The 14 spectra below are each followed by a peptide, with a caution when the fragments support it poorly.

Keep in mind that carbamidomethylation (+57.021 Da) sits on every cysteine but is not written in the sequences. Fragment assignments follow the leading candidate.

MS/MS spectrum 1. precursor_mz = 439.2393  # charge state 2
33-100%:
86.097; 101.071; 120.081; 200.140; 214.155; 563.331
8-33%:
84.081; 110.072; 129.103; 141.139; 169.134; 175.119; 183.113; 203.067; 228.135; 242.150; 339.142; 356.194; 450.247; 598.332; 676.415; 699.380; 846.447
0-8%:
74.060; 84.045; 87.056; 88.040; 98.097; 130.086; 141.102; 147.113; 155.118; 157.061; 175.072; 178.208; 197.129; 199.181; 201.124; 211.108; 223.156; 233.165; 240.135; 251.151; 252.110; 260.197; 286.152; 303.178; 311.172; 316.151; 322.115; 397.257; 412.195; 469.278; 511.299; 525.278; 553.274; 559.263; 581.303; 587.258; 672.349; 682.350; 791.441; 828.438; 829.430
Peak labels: 147.113 -> y1 +K, 260.197 -> y2 +L, 228.135 -> b2 +IN, 356.194 -> b3 +Q, 129.103 -> y1-H2O, 130.086 -> y1-NH3, 211.108 -> b2-NH3, 200.140 -> a2, 84.045 -> Q-NH3 immonium, 84.081 -> K-NH3 immonium, 86.097 -> L/I immonium, 87.056 -> N immonium, 101.071 -> Q immonium, 120.081 -> F immonium
Peptide: INQN[Deamidated]FLK, probability 80% / INQ[Deamidated]NFLK, probability 5%
Too few site-determining ions to place the modification firmly.

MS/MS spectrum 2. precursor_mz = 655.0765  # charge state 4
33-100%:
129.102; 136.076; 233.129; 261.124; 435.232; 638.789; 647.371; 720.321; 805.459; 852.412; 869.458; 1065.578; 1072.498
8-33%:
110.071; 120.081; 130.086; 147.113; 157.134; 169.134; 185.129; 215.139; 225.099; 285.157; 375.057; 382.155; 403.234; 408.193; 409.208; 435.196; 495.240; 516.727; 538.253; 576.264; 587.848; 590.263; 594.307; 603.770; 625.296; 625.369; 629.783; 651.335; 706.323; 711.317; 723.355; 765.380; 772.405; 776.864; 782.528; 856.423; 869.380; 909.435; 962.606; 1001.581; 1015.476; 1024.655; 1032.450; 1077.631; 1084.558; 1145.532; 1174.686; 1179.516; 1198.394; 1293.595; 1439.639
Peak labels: none made
Peptide: unassigned

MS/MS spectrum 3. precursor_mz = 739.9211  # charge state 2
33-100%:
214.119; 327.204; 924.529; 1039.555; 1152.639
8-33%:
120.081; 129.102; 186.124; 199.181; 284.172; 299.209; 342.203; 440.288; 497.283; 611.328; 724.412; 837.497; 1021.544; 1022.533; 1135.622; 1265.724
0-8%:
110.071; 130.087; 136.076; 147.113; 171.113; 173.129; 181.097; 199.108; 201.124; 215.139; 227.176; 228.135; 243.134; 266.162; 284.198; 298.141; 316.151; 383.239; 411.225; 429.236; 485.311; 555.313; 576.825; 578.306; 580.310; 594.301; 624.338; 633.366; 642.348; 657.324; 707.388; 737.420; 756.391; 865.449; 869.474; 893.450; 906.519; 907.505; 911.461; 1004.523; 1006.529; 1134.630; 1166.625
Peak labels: 147.113 -> y1 +K, 284.172 -> y2 +H, 383.239 -> y3 +V, 497.283 -> y4 +N, 611.328 -> y5 +N, 724.412 -> y6 +L, 837.497 -> y7 +I, 924.529 -> y8 +S, 1039.555 -> y9 +D, 1152.639 -> y10 +I, 576.825 -> y10^2+, 1265.724 -> y11 +L, 633.366 -> y11^2+, 129.102 -> y1-H2O, 130.087 -> y1-NH3, 266.162 -> y2-H2O, 594.301 -> y5-NH3, 707.388 -> y6-NH3, 906.519 -> y8-H2O, 907.505 -> y8-NH3, 1021.544 -> y9-H2O, 1022.533 -> y9-NH3, 1134.630 -> y10-H2O, 1135.622 -> y10-NH3, 173.129 -> SI-CO internal, 186.124 -> NV-CO internal, 199.181 -> IL-CO internal, 201.124 -> SI internal, 214.119 -> NV internal, 227.176 -> IL internal, 228.135 -> LN internal, 298.141 -> IDS-H2O internal, 316.151 -> IDS internal, 342.203 -> LID internal, 429.236 -> LIDS internal, 110.071 -> H immonium
Peptide: [Acetyl]-GILIDSILNNVHK picked at isotope +1, probability 90%
PTMs: acetylation on the N-terminus
Elemental formula: C66H112N18O20

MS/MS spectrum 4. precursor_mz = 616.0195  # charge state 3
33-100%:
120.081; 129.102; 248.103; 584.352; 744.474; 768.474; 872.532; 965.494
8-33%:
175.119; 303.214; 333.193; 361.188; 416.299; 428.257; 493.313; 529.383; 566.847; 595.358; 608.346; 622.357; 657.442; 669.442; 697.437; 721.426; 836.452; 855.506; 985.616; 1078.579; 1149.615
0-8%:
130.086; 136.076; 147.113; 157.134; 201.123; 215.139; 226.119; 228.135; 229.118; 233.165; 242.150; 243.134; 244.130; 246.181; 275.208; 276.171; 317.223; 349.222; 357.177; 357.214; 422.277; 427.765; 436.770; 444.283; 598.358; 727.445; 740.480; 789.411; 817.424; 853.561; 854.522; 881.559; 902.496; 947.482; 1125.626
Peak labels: none made
Peptide: no confident match

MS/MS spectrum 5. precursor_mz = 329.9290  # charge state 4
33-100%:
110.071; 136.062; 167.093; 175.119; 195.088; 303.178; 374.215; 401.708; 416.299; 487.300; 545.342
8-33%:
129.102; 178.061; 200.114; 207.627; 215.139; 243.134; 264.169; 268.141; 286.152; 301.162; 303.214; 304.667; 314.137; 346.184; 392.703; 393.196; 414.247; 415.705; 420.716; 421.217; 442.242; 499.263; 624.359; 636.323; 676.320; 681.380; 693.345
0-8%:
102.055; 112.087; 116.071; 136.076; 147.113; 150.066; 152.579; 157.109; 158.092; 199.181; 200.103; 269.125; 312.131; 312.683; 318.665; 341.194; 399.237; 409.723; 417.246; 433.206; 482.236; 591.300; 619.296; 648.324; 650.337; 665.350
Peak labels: 175.119 -> y1 +R, 303.178 -> y2 +Q, 374.215 -> y3 +A, 487.300 -> y4 +L, 624.359 -> y5 +H, 312.683 -> y5^2+, 681.380 -> y6 +G, 341.194 -> y6^2+, 409.723 -> y7^2+ +H, 157.109 -> y1-H2O, 158.092 -> y1-NH3, 286.152 -> y2-NH3, 102.055 -> E immonium, 110.071 -> H immonium, 112.087 -> R-NH3 immonium
Peptide: [Acetyl]-REIGHGHLAQR picked at isotope +1, probability 90%
PTMs: acetylation on the N-terminus
Elemental formula: C55H90N22O16

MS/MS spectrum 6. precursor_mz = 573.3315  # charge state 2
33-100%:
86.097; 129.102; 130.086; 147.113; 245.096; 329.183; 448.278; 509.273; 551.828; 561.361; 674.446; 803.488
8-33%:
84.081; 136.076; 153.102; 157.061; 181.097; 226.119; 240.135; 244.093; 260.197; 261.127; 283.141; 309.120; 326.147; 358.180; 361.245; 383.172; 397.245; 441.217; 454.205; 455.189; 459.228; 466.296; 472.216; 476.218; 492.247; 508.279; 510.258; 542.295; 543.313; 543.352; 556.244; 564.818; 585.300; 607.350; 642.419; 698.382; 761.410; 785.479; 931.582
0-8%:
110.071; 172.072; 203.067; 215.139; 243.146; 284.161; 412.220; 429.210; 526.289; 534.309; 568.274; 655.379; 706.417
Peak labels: 147.113 -> y1 +K, 260.197 -> y2 +I, 361.245 -> y3 +T, 448.278 -> y4 +S, 561.361 -> y5 +I, 674.446 -> y6 +I, 803.488 -> y7 +E, 931.582 -> y8 +K, 466.296 -> y8^2+, 129.102 -> y1-H2O, 130.086 -> y1-NH3, 543.352 -> y5-H2O, 785.479 -> y7-H2O, 215.139 -> TI internal, 84.081 -> K-NH3 immonium, 86.097 -> L/I immonium
Peptide: [Acetyl]-GN[Deamidated]KEIISTIK, probability 85%
PTMs: acetylation on the N-terminus and deamidation on N2
Elemental formula: C50H88N12O18

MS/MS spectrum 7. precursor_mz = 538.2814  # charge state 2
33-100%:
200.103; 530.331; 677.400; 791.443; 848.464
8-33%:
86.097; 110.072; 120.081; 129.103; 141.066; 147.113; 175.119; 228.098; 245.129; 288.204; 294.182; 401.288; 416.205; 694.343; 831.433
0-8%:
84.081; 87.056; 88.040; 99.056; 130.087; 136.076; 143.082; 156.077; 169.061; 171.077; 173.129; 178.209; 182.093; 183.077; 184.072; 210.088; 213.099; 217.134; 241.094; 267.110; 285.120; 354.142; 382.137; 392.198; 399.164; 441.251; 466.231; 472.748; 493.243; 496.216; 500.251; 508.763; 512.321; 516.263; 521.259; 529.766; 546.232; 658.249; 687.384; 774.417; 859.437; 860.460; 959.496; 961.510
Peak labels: none made
Peptide: not identified

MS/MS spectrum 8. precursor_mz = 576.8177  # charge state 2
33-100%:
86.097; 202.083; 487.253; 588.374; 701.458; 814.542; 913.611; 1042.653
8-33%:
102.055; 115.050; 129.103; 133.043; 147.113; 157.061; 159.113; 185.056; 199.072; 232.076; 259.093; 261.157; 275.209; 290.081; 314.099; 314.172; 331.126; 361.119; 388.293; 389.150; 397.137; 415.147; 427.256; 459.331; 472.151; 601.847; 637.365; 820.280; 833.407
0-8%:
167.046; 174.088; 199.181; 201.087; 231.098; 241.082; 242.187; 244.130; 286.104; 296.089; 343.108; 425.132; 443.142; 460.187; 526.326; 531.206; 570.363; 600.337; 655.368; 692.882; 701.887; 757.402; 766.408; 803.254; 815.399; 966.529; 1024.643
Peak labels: 147.113 -> y1 +K, 388.293 -> y3 +KI, 459.331 -> y4 +A, 588.374 -> y5 +E, 701.458 -> y6 +L, 286.104 -> b2 +[Acetyl]-EN, 129.103 -> y1-H2O, 242.187 -> y2-H2O, 570.363 -> y5-H2O, 314.172 -> LEA internal, 86.097 -> L/I immonium, 102.055 -> E immonium
Peptide: [Acetyl]-ENYLEAKIK picked at isotope +3, probability 99%
PTMs: acetylation on the N-terminus
Elemental formula: C52H84N12O17

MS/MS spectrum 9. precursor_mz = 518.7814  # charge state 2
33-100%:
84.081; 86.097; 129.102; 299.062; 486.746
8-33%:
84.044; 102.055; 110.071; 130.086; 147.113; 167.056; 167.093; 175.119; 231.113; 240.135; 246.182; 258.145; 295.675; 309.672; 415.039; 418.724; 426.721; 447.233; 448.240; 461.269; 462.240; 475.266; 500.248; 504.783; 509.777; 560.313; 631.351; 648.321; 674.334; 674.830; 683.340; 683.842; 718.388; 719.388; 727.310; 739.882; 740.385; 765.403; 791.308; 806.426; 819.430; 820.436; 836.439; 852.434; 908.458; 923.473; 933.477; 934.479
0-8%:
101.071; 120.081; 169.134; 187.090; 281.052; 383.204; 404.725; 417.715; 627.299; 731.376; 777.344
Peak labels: none made
Peptide: no peptide assigned

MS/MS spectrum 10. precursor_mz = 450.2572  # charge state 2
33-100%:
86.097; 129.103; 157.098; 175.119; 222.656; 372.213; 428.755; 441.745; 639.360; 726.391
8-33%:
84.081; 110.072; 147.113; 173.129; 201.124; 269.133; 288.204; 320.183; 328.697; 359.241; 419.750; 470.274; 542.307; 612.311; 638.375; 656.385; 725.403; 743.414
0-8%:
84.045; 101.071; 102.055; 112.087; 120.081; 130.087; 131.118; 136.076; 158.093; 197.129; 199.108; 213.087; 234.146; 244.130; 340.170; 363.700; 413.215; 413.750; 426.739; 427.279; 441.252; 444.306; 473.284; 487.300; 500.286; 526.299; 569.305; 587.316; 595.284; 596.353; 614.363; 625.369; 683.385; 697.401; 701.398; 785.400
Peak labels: 175.119 -> y1 +R, 288.204 -> y2 +L, 444.306 -> y3 +R, 656.385 -> y5 +PD, 328.697 -> y5^2+, 743.414 -> y6 +S, 372.213 -> y6^2+, 158.093 -> y1-NH3, 427.279 -> y3-NH3, 542.307 -> y4-NH3, 638.375 -> y5-H2O, 639.360 -> y5-NH3, 320.183 -> y5-NH3^2+, 725.403 -> y6-H2O, 726.391 -> y6-NH3, 363.700 -> y6-NH3^2+, 86.097 -> L/I immonium, 112.087 -> R-NH3 immonium
Peptide: [Acetyl]-ISPDRLR picked at isotope +1, probability 90%
PTMs: acetylation on the N-terminus
Elemental formula: C38H67N13O12

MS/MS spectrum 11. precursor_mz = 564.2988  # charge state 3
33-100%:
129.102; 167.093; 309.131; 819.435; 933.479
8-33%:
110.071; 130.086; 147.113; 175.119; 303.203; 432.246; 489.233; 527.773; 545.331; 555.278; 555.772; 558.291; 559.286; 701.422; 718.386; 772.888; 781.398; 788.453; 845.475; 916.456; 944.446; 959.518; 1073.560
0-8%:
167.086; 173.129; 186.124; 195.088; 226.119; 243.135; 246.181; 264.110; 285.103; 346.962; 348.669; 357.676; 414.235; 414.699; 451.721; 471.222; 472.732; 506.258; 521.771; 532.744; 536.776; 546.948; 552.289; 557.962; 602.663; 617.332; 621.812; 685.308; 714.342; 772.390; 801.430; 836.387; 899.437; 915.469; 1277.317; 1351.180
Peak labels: 147.113 -> y1 +K, 246.181 -> y2 +V, 303.203 -> y3 +G, 432.246 -> y4 +E, 545.331 -> y5 +L, 701.422 -> y7 +GV, 788.453 -> y8 +S, 845.475 -> y9 +G, 959.518 -> y10 +N, 1073.560 -> y11 +N, 781.398 -> y16^2+, 186.124 -> b2 +KG, 489.233 -> b5 +TSD, 617.332 -> b6 +K, 451.721 -> b9^2+ +NNG, 772.390 -> b16^2+, 129.102 -> y1-H2O, 130.086 -> y1-NH3, 414.235 -> y4-H2O, 772.888 -> y16-NH3^2+, 471.222 -> b5-H2O, 714.342 -> b7-NH3, 357.676 -> b7-NH3^2+, 414.699 -> b8-NH3^2+, 557.962 -> prec-H2O^3+, 558.291 -> prec-NH3^3+
Peptide: KGTSDKNNGSGVLEGVK picked at isotope +1, probability 90%
PTMs: none
Elemental formula: C69H120N22O27
Species: Borreliella burgdorferi

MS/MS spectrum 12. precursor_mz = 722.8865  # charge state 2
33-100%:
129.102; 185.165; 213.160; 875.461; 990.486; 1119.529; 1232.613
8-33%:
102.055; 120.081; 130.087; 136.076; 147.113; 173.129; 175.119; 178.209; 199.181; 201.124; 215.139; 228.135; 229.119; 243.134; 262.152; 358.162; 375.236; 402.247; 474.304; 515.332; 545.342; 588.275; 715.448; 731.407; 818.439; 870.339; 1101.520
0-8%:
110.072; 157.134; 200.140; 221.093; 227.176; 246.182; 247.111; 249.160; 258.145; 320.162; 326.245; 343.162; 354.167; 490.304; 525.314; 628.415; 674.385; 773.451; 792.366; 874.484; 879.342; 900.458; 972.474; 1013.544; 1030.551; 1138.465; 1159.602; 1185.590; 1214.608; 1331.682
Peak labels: none made
Peptide: no confident match

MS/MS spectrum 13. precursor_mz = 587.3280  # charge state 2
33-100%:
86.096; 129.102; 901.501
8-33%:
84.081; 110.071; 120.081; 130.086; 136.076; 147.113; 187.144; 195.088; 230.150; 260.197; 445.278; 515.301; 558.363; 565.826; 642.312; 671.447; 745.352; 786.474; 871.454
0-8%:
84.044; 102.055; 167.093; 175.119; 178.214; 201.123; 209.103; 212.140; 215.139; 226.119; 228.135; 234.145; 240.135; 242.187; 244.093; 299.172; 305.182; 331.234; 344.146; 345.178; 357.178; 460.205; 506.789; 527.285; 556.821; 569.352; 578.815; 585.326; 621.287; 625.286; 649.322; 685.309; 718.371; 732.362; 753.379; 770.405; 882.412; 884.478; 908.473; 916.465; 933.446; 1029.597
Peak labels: 147.113 -> y1 +K, 260.197 -> y2 +I, 331.234 -> y3 +A, 445.278 -> y4 +N, 558.363 -> y5 +L, 671.447 -> y6 +L, 786.474 -> y7 +D, 901.501 -> y8 +D, 1029.597 -> y9 +K, 515.301 -> y9^2+, 129.102 -> y1-H2O, 130.086 -> y1-NH3, 242.187 -> y2-H2O, 884.478 -> y8-NH3, 506.789 -> y9-NH3^2+, 299.172 -> LNA internal, 344.146 -> DDL internal, 84.081 -> K-NH3 immonium, 86.096 -> L/I immonium
Peptide: [Acetyl]-TKDDLLNAIK picked at isotope +1, probability 90%
PTMs: acetylation on the N-terminus
Elemental formula: C51H89N13O18

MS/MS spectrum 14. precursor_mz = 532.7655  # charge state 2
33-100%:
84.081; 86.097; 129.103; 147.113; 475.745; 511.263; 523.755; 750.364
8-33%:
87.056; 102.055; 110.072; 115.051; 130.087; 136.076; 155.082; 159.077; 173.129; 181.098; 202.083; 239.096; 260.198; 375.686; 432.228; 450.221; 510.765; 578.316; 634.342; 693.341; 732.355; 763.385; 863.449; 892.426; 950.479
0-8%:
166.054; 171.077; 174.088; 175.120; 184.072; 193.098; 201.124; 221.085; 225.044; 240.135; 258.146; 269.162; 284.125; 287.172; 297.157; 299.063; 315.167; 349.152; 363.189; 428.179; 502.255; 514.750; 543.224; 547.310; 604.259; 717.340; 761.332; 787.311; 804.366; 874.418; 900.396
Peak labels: 147.113 -> y1 +K, 363.189 -> y3 +SE, 450.221 -> y4 +S, 578.316 -> y5 +K, 693.341 -> y6 +D, 750.364 -> y7 +G, 375.686 -> y7^2+, 863.449 -> y8 +L, 432.228 -> y8^2+, 950.479 -> y9 +S, 475.745 -> y9^2+, 129.103 -> y1-H2O, 130.087 -> y1-NH3, 258.146 -> y2-H2O, 732.355 -> y7-H2O, 900.396 -> b9-NH3, 523.755 -> prec-NH3^2+, 173.129 -> SL-CO internal, 201.124 -> SL internal, 84.081 -> K-NH3 immonium, 86.097 -> L/I immonium, 102.055 -> E immonium
Peptide: [Acetyl]-ASLGDKSSEK picked at isotope +1, probability 90%
PTMs: acetylation on the N-terminus
Elemental formula: C43H74N12O19

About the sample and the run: Species of origin: Borreliella burgdorferi. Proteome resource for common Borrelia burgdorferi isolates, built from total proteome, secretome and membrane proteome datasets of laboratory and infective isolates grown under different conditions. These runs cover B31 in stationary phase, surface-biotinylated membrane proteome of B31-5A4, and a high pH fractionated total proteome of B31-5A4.